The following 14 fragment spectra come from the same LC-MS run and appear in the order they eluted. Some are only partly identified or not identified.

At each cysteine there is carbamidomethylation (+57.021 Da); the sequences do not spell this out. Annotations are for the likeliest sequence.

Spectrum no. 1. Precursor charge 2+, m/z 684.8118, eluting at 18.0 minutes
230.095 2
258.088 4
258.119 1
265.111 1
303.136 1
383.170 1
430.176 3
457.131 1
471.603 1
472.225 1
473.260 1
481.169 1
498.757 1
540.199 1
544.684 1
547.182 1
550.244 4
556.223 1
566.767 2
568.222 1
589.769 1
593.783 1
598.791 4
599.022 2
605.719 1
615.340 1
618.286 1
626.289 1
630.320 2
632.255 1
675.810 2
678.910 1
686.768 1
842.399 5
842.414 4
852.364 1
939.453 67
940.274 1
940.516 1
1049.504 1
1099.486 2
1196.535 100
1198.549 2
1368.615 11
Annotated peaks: 630.32 y_6, 842.40 y_8 +PD, 939.45 y_9 +P, 1099.49 y_10 +C, 550.24 y_10^2, 1196.54 y_11 +P, 430.18 b_4, 589.77 y_11-H2O^2, 675.81 precursor-H2O^2, 1368.62 precursor, 230.10 PC-CO internal, 258.09 PC internal
Putative peptide: TAPCPPDASPAER
Estimated confidence: strong
Other contenders: none
Formula: C56H89N17O21S; Precursor error: -3.6 ppm; Bonds covered: 5 of 12; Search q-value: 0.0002; Protein: N-acetylmuramate/N-acetylglucosamine kinase (amgK, Q9A2M2); Order not fixed by the main ion series: T1-A2, P6-D7, A8-R13

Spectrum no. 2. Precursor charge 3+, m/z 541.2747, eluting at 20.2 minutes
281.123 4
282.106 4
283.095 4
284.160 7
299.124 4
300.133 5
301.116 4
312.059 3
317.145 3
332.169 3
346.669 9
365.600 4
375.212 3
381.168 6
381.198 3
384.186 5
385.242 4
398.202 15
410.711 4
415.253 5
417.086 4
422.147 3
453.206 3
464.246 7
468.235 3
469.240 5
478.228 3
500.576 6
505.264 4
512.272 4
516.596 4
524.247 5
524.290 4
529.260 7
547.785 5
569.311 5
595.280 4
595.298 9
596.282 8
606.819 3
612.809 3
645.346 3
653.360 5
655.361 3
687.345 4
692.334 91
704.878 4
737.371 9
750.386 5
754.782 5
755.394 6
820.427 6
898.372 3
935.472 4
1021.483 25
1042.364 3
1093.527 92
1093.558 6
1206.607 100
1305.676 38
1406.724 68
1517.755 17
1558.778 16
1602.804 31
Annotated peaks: 453.21 y_3 +YDR, 524.25 y_4 +A, 595.28 y_5 +A, 692.33 y_6 +P, 346.67 y_6^2, 820.43 y_7 +K, 468.24 y_8^2 +D, 1093.53 y_10 +AS, 1206.61 y_11 +I, 1305.68 y_12 +V, 1406.72 y_13 +T, 317.15 b_3 +NTT, 595.30 y_11-NH3^2, 398.20 b_4-H2O, 512.27 b_5-NH3, 505.26 b_10-H2O^2, 385.24 TVIA internal, 415.25 TTVI internal
Putative peptide: NTTVIASDKPAAYDR
Estimated confidence: very strong
Other contenders: none
Formula: C69H112N20O25; Precursor error: -5.2 ppm; Bonds covered: 10 of 14; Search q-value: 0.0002; Protein: RNA polymerase sigma factor RpoD (rpoD, P52324); Order not fixed by the main ion series: N1-T2, A6-S7, Y13-R15

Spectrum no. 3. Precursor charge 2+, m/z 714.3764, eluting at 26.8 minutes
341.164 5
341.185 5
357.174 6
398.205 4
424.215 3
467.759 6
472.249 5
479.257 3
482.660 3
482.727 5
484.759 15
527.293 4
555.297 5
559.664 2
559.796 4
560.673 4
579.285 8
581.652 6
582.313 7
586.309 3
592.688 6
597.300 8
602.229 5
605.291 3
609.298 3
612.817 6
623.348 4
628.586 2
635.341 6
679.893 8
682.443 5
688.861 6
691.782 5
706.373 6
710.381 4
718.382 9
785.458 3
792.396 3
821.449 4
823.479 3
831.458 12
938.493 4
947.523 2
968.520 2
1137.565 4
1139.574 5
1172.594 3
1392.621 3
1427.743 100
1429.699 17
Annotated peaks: 605.29 y_6, 718.38 y_7 +L, 831.46 y_8 +I, 968.52 y_9 +H, 484.76 y_9^2, 597.30 b_6, 710.38 b_7 +I, 823.48 b_8 +L, 938.49 b_9 +D, 612.82 b_12^2 +QAS, 472.25 y_5-H2O, 341.19 b_4-H2O, 579.29 b_6-H2O, 1427.74 precursor
Putative peptide: SGLTTHILDQASGK
Estimated confidence: strong
Other contenders: none
Formula: C60H102N18O22; Precursor error: -2.4 ppm; Bonds covered: 6 of 13; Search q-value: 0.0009; Protein: 5-hydroxyisourate hydrolase (CC_2620, Q9A545); Order not fixed by the main ion series: S1-T5, Q10-S12, G13-K14

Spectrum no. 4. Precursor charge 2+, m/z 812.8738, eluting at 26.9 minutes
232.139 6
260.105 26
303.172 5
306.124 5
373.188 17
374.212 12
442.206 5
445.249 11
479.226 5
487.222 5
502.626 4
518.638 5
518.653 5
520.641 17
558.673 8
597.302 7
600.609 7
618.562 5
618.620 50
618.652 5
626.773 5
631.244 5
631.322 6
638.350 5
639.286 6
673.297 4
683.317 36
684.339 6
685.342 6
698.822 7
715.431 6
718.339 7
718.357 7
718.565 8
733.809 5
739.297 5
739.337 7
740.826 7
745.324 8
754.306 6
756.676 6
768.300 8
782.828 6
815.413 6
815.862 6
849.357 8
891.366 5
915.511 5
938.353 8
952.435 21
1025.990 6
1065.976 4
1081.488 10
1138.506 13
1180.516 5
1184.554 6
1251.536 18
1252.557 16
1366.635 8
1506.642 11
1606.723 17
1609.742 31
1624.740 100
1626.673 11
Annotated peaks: 232.14 y_2 +GR, 303.17 y_3 +A, 374.21 y_4 +A, 445.25 y_5 +A, 631.32 y_7 +DA, 718.36 y_8 +S, 952.44 y_10 +FS, 1081.49 y_11 +E, 1138.51 y_12 +G, 1252.56 y_13 +N, 626.77 y_13^2, 683.32 y_14^2 +I, 260.11 b_2 +MQ, 373.19 b_3 +I, 487.22 b_4 +N, 673.30 b_6 +GE, 1180.52 b_11, 1251.54 b_12 +A
Putative peptide: MQINGEFSSDAAAAGR
Estimated confidence: very strong
Other contenders: none
Formula: C66H105N21O25S; Precursor error: +1.2 ppm; Bonds covered: 11 of 15; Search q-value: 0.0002; Protein: Aminopeptidase N (pepN, P37893); Order not fixed by the main ion series: M1-Q2, F7-S8, D10-A11, G15-R16

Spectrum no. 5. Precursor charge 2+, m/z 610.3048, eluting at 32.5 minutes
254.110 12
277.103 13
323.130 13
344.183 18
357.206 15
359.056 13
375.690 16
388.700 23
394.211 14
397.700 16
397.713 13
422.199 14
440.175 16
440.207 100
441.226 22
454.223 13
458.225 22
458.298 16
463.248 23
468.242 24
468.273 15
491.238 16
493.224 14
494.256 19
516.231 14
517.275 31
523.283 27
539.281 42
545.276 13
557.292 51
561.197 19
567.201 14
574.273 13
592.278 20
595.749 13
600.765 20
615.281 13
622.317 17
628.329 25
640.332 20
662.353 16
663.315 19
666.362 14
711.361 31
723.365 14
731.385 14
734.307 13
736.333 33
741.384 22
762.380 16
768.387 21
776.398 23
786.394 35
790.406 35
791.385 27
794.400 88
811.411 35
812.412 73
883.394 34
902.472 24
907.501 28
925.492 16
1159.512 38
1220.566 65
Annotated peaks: 277.10 y_2 +EE, 491.24 y_4 +TL, 592.28 y_5 +T, 663.32 y_6 +A, 762.38 y_7 +V, 458.23 b_5, 557.29 b_6 +V, 628.33 b_7 +A, 574.27 y_5-H2O, 254.11 b_3-H2O, 440.21 b_5-H2O, 539.28 b_6-H2O, 711.36 b_8-H2O, 812.41 b_9-H2O, 925.49 b_10-H2O, 344.18 TLE internal
Putative peptide: EAASVVATTLEE
Estimated confidence: strong
Other contenders: none
Formula: C51H86N12O22; Precursor error: -2.4 ppm; Bonds covered: 5 of 11; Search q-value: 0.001; Protein: diguanylate cyclase (dgcB, A0A0H3CAN8); Order not fixed by the main ion series: E1-V5, T9-L10

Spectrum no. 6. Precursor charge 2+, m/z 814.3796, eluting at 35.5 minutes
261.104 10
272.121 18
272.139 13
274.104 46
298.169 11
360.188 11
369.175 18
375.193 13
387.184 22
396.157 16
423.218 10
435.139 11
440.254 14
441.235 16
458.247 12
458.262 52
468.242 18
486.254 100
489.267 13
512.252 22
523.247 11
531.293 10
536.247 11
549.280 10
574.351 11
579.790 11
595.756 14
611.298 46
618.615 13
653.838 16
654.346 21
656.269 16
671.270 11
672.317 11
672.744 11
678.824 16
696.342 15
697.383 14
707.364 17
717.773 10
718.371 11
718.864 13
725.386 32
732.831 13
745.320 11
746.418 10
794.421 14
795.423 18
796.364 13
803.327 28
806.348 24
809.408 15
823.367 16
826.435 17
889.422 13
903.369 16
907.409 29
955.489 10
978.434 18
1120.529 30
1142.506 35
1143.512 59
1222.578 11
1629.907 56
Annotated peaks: 903.37 y_8, 1142.51 y_11 +PAA, 272.12 b_3 +VGD, 486.25 b_5 +TL, 654.35 b_7 +PA, 725.39 b_8 +A, 826.44 b_9 +T, 1120.53 b_11 +FM[Oxidation], 468.24 b_5-H2O, 707.36 b_8-H2O, 955.49 b_10-H2O, 458.26 a_5, 697.38 a_8, 274.10 GDT internal, 387.18 GDTL internal, 396.16 TFM[Oxidation] internal
Putative peptide: VGDTLPAATFM[Oxidation]TSTAE
Estimated confidence: strong
Other contenders: none
Formula: C69H110N16O27S; Precursor error: -0.0 ppm; Bonds covered: 6 of 15; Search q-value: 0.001; Protein: Glutathione-dependent peroxiredoxin (CCNA_03505, A0A0H3CD91); Order not fixed by the main ion series: V1-D3, T4-L5, P6-A7, F10-M11, T12-E16

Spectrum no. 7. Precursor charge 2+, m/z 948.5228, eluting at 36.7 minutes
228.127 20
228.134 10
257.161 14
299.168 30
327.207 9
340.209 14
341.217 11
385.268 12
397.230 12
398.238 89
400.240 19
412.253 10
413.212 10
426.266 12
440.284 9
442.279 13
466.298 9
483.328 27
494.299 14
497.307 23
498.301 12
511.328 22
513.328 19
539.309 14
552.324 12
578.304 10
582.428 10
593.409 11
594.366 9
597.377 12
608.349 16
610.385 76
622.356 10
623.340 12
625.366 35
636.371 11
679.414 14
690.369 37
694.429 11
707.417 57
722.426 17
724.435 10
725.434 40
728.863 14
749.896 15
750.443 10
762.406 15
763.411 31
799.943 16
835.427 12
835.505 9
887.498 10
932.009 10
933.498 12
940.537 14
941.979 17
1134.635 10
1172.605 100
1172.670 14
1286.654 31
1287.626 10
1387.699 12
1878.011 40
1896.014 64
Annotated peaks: 763.41 y_7, 1172.61 y_12, 1286.65 y_13 +N, 749.90 y_15^2 +LV, 228.13 b_2 +LN, 299.17 b_3 +A, 398.24 b_4 +V, 511.33 b_5 +L, 610.39 b_6 +V, 724.44 b_7 +N, 578.30 y_12-NH3^2, 494.30 b_5-NH3, 707.42 b_7-NH3, 483.33 a_5
Putative peptide: LNAVLVNPGAPSPTGAVYR
Estimated confidence: moderate
Other contenders: none

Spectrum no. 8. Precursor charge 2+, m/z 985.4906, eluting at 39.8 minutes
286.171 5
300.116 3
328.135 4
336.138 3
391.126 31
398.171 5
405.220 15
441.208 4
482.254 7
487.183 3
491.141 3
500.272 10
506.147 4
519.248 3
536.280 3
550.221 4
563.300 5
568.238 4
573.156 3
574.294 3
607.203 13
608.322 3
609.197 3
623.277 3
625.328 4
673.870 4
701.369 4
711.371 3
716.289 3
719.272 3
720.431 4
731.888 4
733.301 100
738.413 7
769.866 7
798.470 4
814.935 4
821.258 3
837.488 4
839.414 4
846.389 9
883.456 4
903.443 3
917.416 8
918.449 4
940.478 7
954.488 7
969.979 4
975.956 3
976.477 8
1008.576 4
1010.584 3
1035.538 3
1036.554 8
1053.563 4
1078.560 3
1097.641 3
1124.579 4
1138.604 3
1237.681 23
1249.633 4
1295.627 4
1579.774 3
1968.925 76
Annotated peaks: 336.14 y_3 +STE, 733.30 y_7, 846.39 y_8 +I, 917.42 y_9 +A, 500.27 b_5, 711.37 b_7 +PN, 839.41 b_9 +GA, 940.48 b_10 +T, 1053.56 b_11 +I, 1124.58 b_12 +A, 1237.68 b_13 +I, 482.25 b_5-H2O, 1035.54 b_11-H2O, 976.48 precursor-H2O^2, 398.17 PNDA internal, 441.21 PNGAT internal
Putative peptide: SIAEVPNGATIAIPNDASTE
Estimated confidence: strong
Other contenders: none
Formula: C83H136N22O33; Precursor error: +1.3 ppm; Bonds covered: 8 of 19; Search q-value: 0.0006; Protein: Lipoprotein (CCNA_02747, A0A0H3CD03); Order not fixed by the main ion series: S1-V5, P6-N7, G8-A9, P14-A17, S18-E20

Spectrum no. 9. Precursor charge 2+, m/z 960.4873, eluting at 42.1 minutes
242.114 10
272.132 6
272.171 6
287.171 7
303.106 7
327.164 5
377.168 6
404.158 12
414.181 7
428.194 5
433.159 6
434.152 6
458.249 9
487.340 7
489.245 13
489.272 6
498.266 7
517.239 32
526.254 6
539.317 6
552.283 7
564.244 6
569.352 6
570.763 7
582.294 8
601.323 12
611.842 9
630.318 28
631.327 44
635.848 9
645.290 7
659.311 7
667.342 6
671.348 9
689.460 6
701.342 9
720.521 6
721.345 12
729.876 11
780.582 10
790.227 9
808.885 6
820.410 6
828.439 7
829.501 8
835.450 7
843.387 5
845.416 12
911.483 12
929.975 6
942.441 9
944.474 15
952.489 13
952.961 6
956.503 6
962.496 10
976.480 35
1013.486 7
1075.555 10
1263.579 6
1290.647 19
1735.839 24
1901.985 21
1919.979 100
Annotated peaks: 272.17 y_2 +PR, 671.35 y_6, 976.48 y_9 +GTF, 1075.56 y_10 +V, 1290.65 y_13 +SGA, 1735.84 y_17, 517.24 b_5, 630.32 b_6 +I, 845.42 b_9 +SGA, 944.47 b_10 +V, 582.29 y_5-H2O, 808.89 y_16-H2O^2, 428.19 b_4-H2O, 489.25 a_5, 404.16 ATCA internal
Putative peptide: IATCAISGAVGTFANVDPR
Estimated confidence: strong
Other contenders: none
Formula: C82H134N24O27S; Precursor error: +1.5 ppm; Bonds covered: 7 of 18; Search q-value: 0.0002; Protein: Adenylosuccinate lyase (CCNA_02572, A0A0H3CCG5); Order not fixed by the main ion series: I1-A2, T3-A5, S7-A9, G11-F13, A14-D17, P18-R19

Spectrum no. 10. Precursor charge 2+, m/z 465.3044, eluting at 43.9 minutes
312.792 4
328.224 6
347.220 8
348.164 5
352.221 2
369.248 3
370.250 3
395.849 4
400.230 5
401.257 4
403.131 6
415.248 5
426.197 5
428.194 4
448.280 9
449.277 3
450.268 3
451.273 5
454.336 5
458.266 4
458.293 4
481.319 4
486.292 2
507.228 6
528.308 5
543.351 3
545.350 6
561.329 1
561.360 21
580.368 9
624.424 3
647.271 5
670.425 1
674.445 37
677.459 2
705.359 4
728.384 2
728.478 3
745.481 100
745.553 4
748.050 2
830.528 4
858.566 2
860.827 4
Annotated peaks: 448.28 y_4, 561.36 y_5 +L, 674.45 y_6 +L, 745.48 y_7 +A, 858.57 y_8 +L, 369.25 b_4, 543.35 y_5-H2O, 328.22 LLT internal
Putative peptide: ALALLTSLK
Estimated confidence: very strong
Other contenders: none
Formula: C43H80N10O12; Precursor error: -1.6 ppm; Bonds covered: 5 of 8; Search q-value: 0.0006; Protein: N-acetylglucosamine-6-phosphate deacetylase (CCNA_00452, A0A0H3C4P8); Order not fixed by the main ion series: T6-K9

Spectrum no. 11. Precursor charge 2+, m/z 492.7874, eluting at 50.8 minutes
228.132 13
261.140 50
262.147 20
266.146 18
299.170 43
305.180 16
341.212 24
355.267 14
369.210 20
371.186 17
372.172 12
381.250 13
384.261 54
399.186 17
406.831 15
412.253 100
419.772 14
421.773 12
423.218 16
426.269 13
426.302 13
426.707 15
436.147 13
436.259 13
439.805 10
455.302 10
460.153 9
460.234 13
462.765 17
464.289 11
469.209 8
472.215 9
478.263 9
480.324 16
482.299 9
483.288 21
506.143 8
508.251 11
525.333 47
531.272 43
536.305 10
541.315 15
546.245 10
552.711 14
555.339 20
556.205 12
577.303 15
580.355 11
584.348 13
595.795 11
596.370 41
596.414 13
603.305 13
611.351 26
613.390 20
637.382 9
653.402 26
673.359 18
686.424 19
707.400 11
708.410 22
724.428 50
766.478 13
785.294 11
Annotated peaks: 261.14 y_2 +LE, 460.23 y_4 +AQ, 299.17 b_3 +AIN, 412.25 b_4 +I, 525.33 b_5 +I, 596.37 b_6 +A, 724.43 b_7 +Q, 371.19 y_3-H2O, 372.17 y_3-NH3, 707.40 b_7-NH3, 341.21 INI internal, 426.27 IIAQ internal
Putative peptide: AINIIAQLE
Estimated confidence: very strong
Other contenders: none
Formula: C44H77N11O14; Precursor error: -5.0 ppm; Bonds covered: 5 of 8; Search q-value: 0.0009; Protein: Large ribosomal subunit protein bL19 (rplS, P58167); Order not fixed by the main ion series: A1-N3, L8-E9

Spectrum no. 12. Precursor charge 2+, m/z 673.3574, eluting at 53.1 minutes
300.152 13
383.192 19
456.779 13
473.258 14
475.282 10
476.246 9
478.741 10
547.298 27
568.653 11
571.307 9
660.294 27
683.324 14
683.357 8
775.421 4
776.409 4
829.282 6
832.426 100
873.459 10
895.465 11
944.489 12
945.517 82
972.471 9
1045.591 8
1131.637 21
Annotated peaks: 547.30 y_4, 775.42 y_6 +Q[Deamidated]V, 832.43 y_7 +G, 945.52 y_8 +L, 473.26 y_8^2, 1131.64 y_10 +SV, 571.31 b_6, 383.19 b_4-H2O, 683.32 b_7-NH3, 300.15 LGQ[Deamidated] internal
Putative peptide: DVSVLGQ[Deamidated]VMQLR
Estimated confidence: strong
Other contenders: none
Formula: C57H100N16O19S; Precursor error: -5.1 ppm; Bonds covered: 5 of 11; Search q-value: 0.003; Protein: Peptidase, M16 family (CCNA_02721, A0A0H3CCX1); Order not fixed by the main ion series: D1-V2, S3-V4, Q7-V8, M9-R12

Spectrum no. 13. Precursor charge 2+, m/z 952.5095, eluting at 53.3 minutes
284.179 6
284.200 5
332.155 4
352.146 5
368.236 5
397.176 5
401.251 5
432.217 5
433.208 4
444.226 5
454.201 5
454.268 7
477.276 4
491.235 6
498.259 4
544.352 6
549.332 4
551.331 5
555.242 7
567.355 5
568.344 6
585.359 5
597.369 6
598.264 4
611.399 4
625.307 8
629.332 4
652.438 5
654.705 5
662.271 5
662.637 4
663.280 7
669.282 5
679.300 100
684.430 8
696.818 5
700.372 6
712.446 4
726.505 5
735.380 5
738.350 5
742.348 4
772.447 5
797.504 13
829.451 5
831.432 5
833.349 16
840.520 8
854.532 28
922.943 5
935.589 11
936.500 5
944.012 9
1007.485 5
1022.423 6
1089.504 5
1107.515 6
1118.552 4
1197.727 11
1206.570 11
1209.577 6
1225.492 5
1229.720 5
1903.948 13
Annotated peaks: 397.18 y_3 +TNY, 679.30 y_6 +PGQ, 1107.52 y_11, 1206.57 y_12 +V, 284.20 b_3 +IIG, 585.36 b_6 +ITS, 797.50 b_8 +IV, 854.53 b_9 +G, 662.27 y_6-NH3, 833.35 y_8-NH3, 1089.50 y_11-H2O, 567.36 b_6-H2O, 935.59 b_10-H2O, 944.01 precursor-NH3^2
Putative peptide: IIGITSIVGVTGNPGQTNY
Estimated confidence: strong
Other contenders: none
Formula: C84H138N22O28; Precursor error: -0.3 ppm; Bonds covered: 7 of 18; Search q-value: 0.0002; Protein: 3-oxoacyl-[acyl-carrier-protein] reductase (CCNA_01747, A0A0H3C8Q3); Order not fixed by the main ion series: I1-G3, I4-S6, V10-N13, P14-Q16, T17-Y19

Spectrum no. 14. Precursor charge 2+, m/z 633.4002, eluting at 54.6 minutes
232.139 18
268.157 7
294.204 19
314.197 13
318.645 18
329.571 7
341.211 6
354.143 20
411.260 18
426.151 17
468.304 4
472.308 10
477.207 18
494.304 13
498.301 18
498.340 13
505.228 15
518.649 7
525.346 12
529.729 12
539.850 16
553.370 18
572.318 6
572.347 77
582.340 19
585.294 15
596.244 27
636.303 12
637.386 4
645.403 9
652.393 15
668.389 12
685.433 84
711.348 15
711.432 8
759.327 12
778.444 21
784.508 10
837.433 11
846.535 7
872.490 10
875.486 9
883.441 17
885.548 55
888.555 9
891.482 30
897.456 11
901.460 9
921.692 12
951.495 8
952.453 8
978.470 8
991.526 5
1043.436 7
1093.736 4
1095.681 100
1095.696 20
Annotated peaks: 232.14 y_2 +GR, 572.35 y_5 +QLV, 685.43 y_6 +I, 784.51 y_7 +V, 885.55 y_8 +T, 1095.70 y_10 +PL, 411.26 PLTV internal
Putative peptide: GLPLTVIQLVGR
Estimated confidence: very strong
Other contenders: none
Formula: C58H104N16O15; Precursor error: -0.7 ppm; Bonds covered: 6 of 11; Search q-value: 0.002; Protein: tRNA-dihydrouridine synthase (CCNA_01813, A0A0H3CAD3); Order not fixed by the main ion series: G1-L2, P3-L4, Q8-V10, G11-R12

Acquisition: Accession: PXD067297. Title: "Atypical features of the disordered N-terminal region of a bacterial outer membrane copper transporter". Taxonomy: Caulobacter vibrioides NA1000. Recorded for this sample: strain: NA1000; medium: PYE. The enzyme used for digestion was trypsin. Spectra were acquired on timsTOF Pro.